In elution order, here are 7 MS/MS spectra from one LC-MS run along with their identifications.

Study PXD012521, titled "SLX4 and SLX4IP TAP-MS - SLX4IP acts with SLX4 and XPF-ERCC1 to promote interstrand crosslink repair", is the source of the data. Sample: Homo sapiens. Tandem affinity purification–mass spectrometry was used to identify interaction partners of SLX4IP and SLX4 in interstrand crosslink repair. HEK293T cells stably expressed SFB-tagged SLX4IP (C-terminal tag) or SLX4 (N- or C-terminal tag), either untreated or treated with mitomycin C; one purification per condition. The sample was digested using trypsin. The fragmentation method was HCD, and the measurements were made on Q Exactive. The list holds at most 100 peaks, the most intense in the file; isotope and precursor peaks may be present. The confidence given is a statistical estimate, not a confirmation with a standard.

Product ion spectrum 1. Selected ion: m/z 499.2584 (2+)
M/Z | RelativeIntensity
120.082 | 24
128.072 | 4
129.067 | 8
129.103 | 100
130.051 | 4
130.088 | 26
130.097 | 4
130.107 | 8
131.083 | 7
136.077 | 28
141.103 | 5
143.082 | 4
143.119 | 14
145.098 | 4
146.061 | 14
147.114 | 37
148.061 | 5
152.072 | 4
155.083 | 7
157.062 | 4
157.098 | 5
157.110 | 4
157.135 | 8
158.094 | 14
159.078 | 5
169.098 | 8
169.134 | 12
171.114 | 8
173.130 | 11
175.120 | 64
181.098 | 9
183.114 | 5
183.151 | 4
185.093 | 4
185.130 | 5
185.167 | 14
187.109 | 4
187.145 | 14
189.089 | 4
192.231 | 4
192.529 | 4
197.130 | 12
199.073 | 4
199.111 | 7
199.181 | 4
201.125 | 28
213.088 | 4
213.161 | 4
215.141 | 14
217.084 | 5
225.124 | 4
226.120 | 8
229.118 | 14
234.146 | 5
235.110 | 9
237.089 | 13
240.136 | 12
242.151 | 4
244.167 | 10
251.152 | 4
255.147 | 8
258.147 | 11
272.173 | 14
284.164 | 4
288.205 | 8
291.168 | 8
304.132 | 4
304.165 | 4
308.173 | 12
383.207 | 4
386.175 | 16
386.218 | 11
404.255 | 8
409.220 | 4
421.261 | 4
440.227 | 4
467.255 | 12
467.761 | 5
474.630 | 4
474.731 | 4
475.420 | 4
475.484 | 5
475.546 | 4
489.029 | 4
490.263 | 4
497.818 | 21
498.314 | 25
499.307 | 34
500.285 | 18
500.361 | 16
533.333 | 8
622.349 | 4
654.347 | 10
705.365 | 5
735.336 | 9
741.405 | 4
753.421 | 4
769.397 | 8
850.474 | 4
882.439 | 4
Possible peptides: {"M(+15.99)PVSYLGSK": "90%"}
Calculated mass: 996.4950 Da
Observed mass: 996.502 Da
Order not fixed by the main ion series: none
Peak labels:
y1 +K: 147.114
y2 +S: 234.146
y3 +G: 291.168
y4 +L: 404.255
y5 2+ +Y: 284.164
y6 +S: 654.347
y7 +V: 753.421
y8 +P: 850.474
y1-H2O: 129.103
y1-NH3: 130.088
b2-CH4SO: 181.098
immonium Y: 136.077

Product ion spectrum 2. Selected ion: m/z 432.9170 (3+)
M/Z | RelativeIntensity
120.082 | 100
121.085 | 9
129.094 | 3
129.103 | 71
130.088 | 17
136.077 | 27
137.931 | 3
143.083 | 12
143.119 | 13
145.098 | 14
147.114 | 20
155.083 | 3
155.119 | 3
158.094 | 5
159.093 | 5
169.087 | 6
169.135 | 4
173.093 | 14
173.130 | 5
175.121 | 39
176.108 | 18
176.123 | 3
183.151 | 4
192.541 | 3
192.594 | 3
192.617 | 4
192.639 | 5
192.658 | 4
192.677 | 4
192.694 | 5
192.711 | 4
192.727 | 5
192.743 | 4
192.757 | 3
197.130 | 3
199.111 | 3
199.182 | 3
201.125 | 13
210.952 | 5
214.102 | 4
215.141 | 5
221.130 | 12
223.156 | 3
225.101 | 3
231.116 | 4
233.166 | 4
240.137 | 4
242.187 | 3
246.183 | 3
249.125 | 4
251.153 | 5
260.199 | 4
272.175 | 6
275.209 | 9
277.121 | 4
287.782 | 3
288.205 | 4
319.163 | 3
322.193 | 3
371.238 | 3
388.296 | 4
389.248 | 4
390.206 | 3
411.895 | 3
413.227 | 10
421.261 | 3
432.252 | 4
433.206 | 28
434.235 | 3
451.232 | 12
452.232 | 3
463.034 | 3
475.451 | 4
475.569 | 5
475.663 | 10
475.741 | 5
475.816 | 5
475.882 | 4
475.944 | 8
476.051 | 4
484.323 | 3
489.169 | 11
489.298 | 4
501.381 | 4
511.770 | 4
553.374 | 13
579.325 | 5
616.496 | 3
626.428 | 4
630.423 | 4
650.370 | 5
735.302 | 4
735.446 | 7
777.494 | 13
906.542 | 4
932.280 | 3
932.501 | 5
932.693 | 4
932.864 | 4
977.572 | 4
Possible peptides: {"FTAAEFEILKK": "99%"}
Calculated mass: 1295.7125 Da
Observed mass: 1295.729 Da
Order not fixed by the main ion series: F1-T2
Peak labels:
y1 +K: 147.114
y2 +K: 275.209
y3 +L: 388.296
y4 +I: 501.381
y5 +E: 630.423
y6 +F: 777.494
y6 2+: 389.248
y7 +E: 906.542
y8 +A: 977.572
y8 2+: 489.298
b2 +FT: 249.125
y1-H2O: 129.103
y1-NH3: 130.088
b2-H2O: 231.116
a2: 221.130
FEI internal: 390.206
immonium F: 120.082
immonium F iso1: 121.085

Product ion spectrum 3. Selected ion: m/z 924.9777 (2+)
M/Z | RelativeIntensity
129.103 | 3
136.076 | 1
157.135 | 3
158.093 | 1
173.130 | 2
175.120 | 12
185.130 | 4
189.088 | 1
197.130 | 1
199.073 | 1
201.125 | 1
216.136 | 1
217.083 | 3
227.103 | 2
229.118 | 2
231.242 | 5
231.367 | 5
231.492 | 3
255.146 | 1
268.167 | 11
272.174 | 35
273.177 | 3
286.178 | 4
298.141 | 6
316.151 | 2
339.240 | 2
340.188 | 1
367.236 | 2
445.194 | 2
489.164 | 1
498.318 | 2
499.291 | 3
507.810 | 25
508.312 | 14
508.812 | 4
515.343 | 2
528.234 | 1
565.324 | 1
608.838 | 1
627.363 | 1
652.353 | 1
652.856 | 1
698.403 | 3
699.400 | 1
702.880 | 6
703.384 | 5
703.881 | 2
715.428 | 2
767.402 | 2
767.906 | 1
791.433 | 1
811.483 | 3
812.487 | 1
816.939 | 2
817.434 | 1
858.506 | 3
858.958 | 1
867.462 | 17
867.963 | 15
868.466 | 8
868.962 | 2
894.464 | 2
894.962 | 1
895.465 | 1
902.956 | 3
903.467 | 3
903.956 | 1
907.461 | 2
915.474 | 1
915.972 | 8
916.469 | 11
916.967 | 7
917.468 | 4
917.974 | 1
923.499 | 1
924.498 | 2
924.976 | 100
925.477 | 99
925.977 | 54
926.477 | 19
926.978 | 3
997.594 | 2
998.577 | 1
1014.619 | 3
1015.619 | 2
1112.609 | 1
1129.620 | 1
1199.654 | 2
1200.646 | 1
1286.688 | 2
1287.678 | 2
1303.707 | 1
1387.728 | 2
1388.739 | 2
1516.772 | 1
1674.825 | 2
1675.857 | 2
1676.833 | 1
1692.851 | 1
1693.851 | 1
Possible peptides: {"DTVETSSDSVIAEIARR": "99%"}
Calculated mass: 1847.9225 Da
Observed mass: 1847.941 Da
Order not fixed by the main ion series: S9-I11, A12-E13, I14-R16
Peak labels:
y1 +R: 175.120
y4 +IAR: 515.343
y6 +AE: 715.428
y9 +SVI: 1014.619
y9 2+: 507.810
y10 +D: 1129.620
y10 2+: 565.324
y11 2+ +S: 608.838
y12 +S: 1303.707
y12 2+: 652.353
y13 2+ +T: 702.880
y14 2+ +E: 767.402
y15 2+ +V: 816.939
y16 2+ +T: 867.462
b2 +DT: 217.083
b3 +V: 316.151
b4 +E: 445.194
b16: 1674.825
y1-NH3: 158.093
y4-NH3: 498.318
y5-NH3: 627.363
y6-NH3: 698.403
y7-NH3: 811.483
y9-NH3: 997.594
y9-NH3 2+: 499.291
y10-NH3: 1112.609
y11-NH3: 1199.654
y12-NH3: 1286.688
y13-NH3: 1387.728
y14-NH3: 1516.772
y16-NH3 2+: 858.958
b2-H2O: 199.073
b3-H2O: 298.141
b5-H2O: 528.234
a2: 189.088
p-H2O 2+: 915.972
p-NH3 2+: 916.469
p 2+: 924.976
IA-CO internal: 157.135
TV-CO internal: 173.130
IA internal: 185.130
TV internal: 201.125
VE internal: 229.118
y9 2+ iso1: 508.312
y9 2+ iso2: 508.812
y12 2+ iso1: 652.856
y6-NH3 iso1: 699.400
y13 2+ iso1: 703.384
y13 2+ iso2: 703.881
y14 2+ iso1: 767.906
y7-NH3 iso1: 812.487
y15 2+ iso1: 817.434
y16 2+ iso1: 867.963
y16 2+ iso2: 868.466
y16 2+ iso3: 868.962
p-NH3 2+ iso1: 916.967
p-NH3 2+ iso2: 917.468
p-NH3 2+ iso3: 917.974
p 2+ iso1: 925.477
p 2+ iso2: 925.977
p 2+ iso3: 926.477
y9 iso1: 1015.619
y13-NH3 iso1: 1388.739

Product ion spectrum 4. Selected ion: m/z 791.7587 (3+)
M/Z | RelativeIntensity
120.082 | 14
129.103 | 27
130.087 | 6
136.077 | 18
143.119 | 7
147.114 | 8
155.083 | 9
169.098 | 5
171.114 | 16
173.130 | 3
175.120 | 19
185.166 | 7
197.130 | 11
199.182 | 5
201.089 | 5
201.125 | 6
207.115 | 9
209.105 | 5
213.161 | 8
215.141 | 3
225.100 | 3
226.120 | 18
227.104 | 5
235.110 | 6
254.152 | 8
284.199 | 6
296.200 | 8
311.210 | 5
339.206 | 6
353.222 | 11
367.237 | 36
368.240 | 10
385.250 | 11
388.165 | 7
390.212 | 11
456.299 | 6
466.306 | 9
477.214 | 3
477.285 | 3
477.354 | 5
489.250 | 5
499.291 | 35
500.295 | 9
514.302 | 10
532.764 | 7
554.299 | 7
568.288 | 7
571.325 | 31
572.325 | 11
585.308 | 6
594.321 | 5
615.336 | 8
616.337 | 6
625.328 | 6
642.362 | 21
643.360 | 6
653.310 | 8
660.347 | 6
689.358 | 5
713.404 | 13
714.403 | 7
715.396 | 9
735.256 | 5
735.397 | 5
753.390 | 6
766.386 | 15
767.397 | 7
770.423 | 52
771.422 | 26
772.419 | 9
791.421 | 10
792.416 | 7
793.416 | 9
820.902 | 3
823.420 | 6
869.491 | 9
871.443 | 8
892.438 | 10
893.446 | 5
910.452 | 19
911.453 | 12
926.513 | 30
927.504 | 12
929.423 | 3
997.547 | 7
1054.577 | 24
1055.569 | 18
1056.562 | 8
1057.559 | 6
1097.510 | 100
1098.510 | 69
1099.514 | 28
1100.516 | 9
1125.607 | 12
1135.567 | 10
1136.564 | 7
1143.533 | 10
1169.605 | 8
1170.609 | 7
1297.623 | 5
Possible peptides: {"HSYPPALGSPGALAGAGVGAAGPLER": "99%"}
Calculated mass: 2372.2237 Da
Observed mass: 2372.254 Da
Order not fixed by the main ion series: H1-S2, P4-A6, L7-G8, P10-G11, P23-E25
Peak labels:
y1 +R: 175.120
y4 +PLE: 514.302
y5 +G: 571.325
y6 +A: 642.362
y7 +A: 713.404
y8 +G: 770.423
y9 +V: 869.491
y10 +G: 926.513
y11 +A: 997.547
y12 +G: 1054.577
y13 +A: 1125.607
b2 +HS: 225.100
b3 +Y: 388.165
b6 +PPA: 653.310
b8 +LG: 823.420
b9 +S: 910.452
b11 2+ +PG: 532.764
b12 +A: 1135.567
b12 2+: 568.288
b14 2+ +LA: 660.347
y5-NH3: 554.299
y8-NH3: 753.390
b9-H2O: 892.438
b18-H2O 2+: 793.416
PGA internal: 226.120
PALG internal: 339.206
immonium Y: 136.077
y5 iso1: 572.325
y6 iso1: 643.360
y7 iso1: 714.403
y8 iso1: 771.422
y8 iso2: 772.419
b9-H2O iso1: 893.446
b9 iso1: 911.453
b12 iso1: 1136.564

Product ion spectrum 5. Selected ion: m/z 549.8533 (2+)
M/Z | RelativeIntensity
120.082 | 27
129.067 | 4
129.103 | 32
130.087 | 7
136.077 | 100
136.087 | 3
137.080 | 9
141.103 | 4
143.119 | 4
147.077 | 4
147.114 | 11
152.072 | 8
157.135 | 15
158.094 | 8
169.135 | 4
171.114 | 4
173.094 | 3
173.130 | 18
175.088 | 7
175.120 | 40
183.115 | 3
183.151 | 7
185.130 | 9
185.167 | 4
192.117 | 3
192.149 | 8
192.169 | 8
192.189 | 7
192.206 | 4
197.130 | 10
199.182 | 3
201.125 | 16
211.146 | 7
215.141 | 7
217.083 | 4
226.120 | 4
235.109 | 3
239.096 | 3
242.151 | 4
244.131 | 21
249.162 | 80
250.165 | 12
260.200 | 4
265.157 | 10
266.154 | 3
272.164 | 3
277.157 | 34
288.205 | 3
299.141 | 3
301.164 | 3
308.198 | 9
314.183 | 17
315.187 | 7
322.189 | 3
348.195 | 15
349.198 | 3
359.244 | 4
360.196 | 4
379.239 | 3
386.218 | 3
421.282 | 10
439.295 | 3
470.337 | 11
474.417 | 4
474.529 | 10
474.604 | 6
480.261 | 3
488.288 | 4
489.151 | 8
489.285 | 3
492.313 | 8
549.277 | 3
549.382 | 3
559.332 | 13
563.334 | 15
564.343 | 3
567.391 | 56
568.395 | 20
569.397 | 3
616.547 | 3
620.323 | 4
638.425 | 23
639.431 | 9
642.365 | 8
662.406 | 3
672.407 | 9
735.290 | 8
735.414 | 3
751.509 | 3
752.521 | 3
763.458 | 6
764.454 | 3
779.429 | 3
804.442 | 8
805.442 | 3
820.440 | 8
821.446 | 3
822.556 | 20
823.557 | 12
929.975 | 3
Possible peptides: {"YLAIAPPIIK": "99%"}
Calculated mass: 1097.6849 Da
Observed mass: 1097.692 Da
Order not fixed by the main ion series: Y1-L2, P7-I8
Peak labels:
y1 +K: 147.114
y2 +I: 260.200
y4 +PI: 470.337
y5 +P: 567.391
y6 +A: 638.425
y7 +I: 751.509
y8 +A: 822.556
b2 +YL: 277.157
b3 +A: 348.195
y1-H2O: 129.103
y1-NH3: 130.087
a2: 249.162
APP internal: 266.154
PPI internal: 308.198
IAPP internal: 379.239
PPII internal: 421.282
immonium Y: 136.077
immonium Y iso1: 137.080
a2 iso1: 250.165
b3 iso1: 349.198
y5 iso1: 568.395
y5 iso2: 569.397
y6 iso1: 639.431
y8 iso1: 823.557

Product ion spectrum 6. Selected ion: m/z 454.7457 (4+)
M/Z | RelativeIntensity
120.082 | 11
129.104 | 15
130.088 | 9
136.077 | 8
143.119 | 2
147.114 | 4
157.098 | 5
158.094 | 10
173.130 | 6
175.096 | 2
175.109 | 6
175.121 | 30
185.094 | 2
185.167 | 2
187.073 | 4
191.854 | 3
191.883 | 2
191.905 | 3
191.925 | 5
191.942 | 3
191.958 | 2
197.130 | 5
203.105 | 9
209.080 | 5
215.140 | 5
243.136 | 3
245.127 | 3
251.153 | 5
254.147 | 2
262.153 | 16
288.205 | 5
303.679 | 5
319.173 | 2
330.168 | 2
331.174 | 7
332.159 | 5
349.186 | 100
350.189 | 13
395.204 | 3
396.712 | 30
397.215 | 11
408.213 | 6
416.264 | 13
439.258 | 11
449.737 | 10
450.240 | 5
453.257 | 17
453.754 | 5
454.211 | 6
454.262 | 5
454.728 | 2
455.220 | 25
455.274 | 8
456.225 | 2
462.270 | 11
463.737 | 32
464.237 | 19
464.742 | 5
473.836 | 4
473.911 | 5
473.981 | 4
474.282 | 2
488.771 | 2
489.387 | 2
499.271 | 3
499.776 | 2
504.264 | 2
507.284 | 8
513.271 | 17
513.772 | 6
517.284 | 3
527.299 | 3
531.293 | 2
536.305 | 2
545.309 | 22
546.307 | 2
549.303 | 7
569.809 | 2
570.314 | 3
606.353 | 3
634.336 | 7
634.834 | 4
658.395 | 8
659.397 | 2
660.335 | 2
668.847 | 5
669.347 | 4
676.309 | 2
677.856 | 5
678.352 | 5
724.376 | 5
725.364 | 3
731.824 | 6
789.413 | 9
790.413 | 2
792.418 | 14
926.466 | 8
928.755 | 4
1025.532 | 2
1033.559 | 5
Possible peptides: {"TTSKEELHVLESLSSR": "99%"}
Calculated mass: 1814.9374 Da
Observed mass: 1814.954 Da
Order not fixed by the main ion series: S3-E6
Peak labels:
y1 +R: 175.121
y2 +S: 262.153
y3 +S: 349.186
y3 2+: 175.096
y4 +L: 462.270
y5 +S: 549.303
y6 +E: 678.352
b2 +TT: 203.105
b6: 676.309
b7 +L: 789.413
b7 2+: 395.204
b8 +H: 926.466
b8 2+: 463.737
b9 +V: 1025.532
b9 2+: 513.271
b10 2+ +L: 569.809
b11 2+ +E: 634.336
b12 2+ +S: 677.856
y1-NH3: 158.094
y2-NH3: 245.127
y3-H2O: 331.174
y3-NH3: 332.159
y5-H2O: 531.293
y6-H2O: 660.335
b2-H2O: 185.094
b9-H2O 2+: 504.264
b12-H2O 2+: 668.847
a2: 175.109
EL-CO internal: 215.140
EL internal: 243.136
LH internal: 251.153
LES internal: 330.168
y3 iso1: 350.189
b8 2+ iso1: 464.237
b8 2+ iso2: 464.742
b9 2+ iso1: 513.772
b10 2+ iso1: 570.314
b11 2+ iso1: 634.834
b12-H2O 2+ iso1: 669.347
b7 iso1: 790.413

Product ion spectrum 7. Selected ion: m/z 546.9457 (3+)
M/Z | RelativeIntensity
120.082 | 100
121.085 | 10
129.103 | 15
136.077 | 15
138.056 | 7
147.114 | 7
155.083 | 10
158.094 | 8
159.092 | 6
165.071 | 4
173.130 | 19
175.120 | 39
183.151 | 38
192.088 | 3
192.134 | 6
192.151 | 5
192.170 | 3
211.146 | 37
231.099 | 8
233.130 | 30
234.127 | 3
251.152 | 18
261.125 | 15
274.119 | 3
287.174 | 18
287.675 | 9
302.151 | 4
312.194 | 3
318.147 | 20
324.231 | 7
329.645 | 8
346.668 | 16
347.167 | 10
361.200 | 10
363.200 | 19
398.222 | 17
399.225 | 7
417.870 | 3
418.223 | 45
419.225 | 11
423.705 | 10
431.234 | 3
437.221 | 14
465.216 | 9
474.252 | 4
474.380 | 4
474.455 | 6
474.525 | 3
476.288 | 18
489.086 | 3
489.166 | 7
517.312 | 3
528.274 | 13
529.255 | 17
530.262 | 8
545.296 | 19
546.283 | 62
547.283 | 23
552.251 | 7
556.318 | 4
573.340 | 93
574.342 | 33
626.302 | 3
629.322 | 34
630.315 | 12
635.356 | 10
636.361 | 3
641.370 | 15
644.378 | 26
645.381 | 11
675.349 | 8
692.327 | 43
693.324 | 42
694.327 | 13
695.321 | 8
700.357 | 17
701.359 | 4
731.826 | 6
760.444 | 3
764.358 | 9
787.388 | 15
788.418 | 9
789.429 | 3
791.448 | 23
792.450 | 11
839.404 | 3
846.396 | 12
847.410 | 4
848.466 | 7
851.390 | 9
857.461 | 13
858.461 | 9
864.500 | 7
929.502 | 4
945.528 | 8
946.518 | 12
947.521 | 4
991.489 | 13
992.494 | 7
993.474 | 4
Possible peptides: {"LPLPYGFSAM(+15.99)QGWR": "99%"}
Calculated mass: 1637.8024 Da
Observed mass: 1637.815 Da
Order not fixed by the main ion series: L1-P2, P4-G6, M10-Q11
Peak labels:
y1 +R: 175.120
y2 +W: 361.200
y3 +G: 418.223
y6 +AM(+15.99)Q: 764.358
y7 +S: 851.390
b2 +LP: 211.146
b3 +L: 324.231
b6 +PYG: 641.370
b9 +FSA: 946.518
y1-NH3: 158.094
y4-H2O: 528.274
y4-NH3: 529.255
y5-CH4SO: 629.322
y6-CH4SO: 700.357
y7-CH4SO: 787.388
y9-CH4SO: 991.489
b8-H2O: 857.461
a2: 183.151
PYG internal: 318.147
LPYG internal: 431.234
PYGF internal: 465.216
PYGFS internal: 552.251
immonium F: 120.082
immonium Y: 136.077
immonium W: 159.092
immonium F iso1: 121.085
y3 iso1: 419.225
y4-NH3 iso1: 530.262
y6-CH4SO iso1: 701.359
b8-H2O iso1: 858.461
b9 iso1: 947.521
y9-CH4SO iso1: 992.494